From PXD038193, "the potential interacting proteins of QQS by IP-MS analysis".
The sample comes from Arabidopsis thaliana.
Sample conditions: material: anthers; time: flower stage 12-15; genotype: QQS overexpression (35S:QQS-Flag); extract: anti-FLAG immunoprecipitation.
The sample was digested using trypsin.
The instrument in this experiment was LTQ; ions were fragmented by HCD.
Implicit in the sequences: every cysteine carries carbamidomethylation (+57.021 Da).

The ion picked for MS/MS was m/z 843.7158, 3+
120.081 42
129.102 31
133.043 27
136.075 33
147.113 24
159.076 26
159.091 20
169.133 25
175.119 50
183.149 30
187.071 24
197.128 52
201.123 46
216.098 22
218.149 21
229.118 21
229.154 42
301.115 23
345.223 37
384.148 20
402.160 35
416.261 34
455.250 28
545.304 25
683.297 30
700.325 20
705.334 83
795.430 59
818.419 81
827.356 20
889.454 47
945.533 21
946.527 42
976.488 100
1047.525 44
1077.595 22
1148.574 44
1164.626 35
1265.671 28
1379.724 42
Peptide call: DANTQGIYDACTATASALCEAGIR, 99%
Modifications: only the fixed ones
Calculated monoisotopic mass: 2528.1272 Da
Precursor mass error: -0.6 ppm
Order not shown by the fragments: D1-A2, Q5-I7, Y8-A13, G22-I23
Fragment ions:
133.04	Imm-C(cam)
136.08	Imm-Y
159.08	a2
175.12	y1
187.07	b2
216.10	int(NT)
301.12	b3
345.22	y3
384.15	b4-H2O
402.16	b4
416.26	y4
545.30	y5
683.30	b7-NH3
700.33	b7
705.33	y6
818.42	y7
889.45	y8
976.49	y9
1047.53	y10
1148.57	y11